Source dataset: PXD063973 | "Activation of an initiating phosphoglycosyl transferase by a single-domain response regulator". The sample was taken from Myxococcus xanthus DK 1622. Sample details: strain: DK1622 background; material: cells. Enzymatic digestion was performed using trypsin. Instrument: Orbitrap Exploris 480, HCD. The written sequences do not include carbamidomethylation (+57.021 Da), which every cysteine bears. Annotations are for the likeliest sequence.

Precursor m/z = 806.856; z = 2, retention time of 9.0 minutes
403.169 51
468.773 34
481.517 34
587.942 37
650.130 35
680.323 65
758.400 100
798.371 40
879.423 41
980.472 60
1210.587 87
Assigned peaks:
ion	m/z
y6+	680.323
y8+	879.423
y9+	980.472
b4+	403.169
Plausible peptides: {"MAEATETQASETSTR": "highly likely"}
Modifications: none | Calculated monoisotopic mass: 1611.7046 Da | Matched intensity: 37% | Protein's organism: Myxococcus xanthus | Observed mass: 1611.697 Da | Stretches of unproven order: M1-A4, T5-E6, Q8-A9, S10-R15